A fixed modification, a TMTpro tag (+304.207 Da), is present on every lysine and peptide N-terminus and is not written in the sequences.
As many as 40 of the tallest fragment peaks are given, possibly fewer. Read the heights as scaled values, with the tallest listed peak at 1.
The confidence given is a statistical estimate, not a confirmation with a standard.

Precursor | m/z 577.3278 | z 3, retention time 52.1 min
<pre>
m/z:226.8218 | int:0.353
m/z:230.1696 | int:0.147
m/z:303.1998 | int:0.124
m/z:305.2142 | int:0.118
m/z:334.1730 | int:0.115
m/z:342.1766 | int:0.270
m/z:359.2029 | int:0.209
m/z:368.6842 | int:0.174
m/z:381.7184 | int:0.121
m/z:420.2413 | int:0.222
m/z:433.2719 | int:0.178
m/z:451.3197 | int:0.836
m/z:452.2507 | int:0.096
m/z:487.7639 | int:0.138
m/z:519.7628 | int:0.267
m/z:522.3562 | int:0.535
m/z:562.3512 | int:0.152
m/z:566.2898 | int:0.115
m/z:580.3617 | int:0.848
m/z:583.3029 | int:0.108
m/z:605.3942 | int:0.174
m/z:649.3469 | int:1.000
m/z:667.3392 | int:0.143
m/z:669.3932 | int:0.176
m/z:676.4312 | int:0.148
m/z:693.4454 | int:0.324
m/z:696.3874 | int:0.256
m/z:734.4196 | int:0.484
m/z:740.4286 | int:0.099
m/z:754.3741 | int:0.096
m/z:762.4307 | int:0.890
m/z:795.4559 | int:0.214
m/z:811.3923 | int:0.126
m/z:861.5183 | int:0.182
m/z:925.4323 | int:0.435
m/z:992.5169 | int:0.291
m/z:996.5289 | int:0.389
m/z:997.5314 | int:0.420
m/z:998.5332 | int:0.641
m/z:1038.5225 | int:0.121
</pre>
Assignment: QTDLVEAM[+15.9949]AK (firm)
PTMs: oxidation on M8
Chemical formula: C62[13C]14H130N14[15N]4O24S
Precursor error: +2.2 ppm
Explained intensity: 35%
Backbone bonds with an ion: 7 of 9
Residues the ladder does not order: T2-D3, V5-E6
Annotation: 305.2142 is tag ion; 433.2719 is b1; 451.3197 is y1; 522.3562 is y2; 605.3942 is y3-CH4SO; 649.3469 is b3; 669.3932 is y3; 676.4312 is y4-CH4SO; 740.4286 is y4; 762.4307 is b4
Another precursor seems to contribute: DYLVPSR/2 at m/z 577.33, with 359.2029 is y3; 583.3029 is b2; 696.3874 is b3; 734.4196 is y6; 795.4559 is b4

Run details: Protease: trypsin. Spectra were acquired on Orbitrap Fusion Lumos.